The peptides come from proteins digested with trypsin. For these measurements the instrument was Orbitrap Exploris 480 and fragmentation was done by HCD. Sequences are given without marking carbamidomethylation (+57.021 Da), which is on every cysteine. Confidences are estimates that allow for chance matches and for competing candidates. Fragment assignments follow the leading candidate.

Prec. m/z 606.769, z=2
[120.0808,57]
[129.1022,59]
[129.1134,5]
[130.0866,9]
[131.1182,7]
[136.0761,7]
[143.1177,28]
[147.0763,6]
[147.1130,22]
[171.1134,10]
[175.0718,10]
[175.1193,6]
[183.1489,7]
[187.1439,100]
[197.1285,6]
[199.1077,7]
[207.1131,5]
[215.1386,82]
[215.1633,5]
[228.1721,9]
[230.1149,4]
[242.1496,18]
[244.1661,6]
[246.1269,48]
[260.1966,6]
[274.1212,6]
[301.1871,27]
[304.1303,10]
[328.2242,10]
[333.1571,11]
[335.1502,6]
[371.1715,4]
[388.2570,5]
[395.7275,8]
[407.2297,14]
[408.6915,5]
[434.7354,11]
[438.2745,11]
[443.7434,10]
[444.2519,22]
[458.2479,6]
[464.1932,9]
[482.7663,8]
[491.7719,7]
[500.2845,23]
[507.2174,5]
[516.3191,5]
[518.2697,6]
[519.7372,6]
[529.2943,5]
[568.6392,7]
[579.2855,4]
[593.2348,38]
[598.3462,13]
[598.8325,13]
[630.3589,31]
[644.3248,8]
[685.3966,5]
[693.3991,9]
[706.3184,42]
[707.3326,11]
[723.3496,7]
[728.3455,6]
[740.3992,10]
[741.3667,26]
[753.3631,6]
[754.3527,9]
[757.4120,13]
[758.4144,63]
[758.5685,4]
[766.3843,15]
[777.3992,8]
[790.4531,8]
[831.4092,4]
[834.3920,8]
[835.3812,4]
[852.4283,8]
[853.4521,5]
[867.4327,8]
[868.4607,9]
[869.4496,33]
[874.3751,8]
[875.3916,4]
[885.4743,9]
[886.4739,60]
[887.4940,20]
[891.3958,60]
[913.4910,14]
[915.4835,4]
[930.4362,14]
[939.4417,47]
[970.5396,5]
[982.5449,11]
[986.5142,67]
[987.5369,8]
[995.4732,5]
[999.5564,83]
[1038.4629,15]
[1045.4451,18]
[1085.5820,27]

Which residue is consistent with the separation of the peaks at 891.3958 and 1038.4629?
gap=147.0671; residue=phenylalanine (F); residue mass=147.0684

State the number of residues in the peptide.
Its length is 10 residues.

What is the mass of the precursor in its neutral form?
Subtract 1.00728 from the m/z and multiply the result by 2: 1211.523 Da.

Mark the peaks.
| m/z | ion |
|---|---|
| 175.1193 | y(1) |
| 335.1502 | y(2) |
| 464.1932 | y(3) |
| 593.2348 | y(4) |
| 706.3184 | y(5) |
| 891.3958 | y(7) |
| 1038.4629 | y(8) |
| 519.7372 | y(8)++ |
| 175.0718 | b(2) |
| 507.2174 | b(5) |
| 408.6915 | y(6)-H2O++ |
| 874.3751 | y(7)-NH3 |
| 304.1303 | b(3)-H2O |
| 147.0763 | a(2) |
| 120.0808 | imm F |
| 129.1134 | imm R |

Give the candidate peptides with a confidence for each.
SSFGQIEECR
Probability correct: 0.99

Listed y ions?
y1, y2, y3, y4, y5, y7 and y8.

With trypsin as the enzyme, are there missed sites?
No missed cleavages.

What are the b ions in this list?
b2 and b5.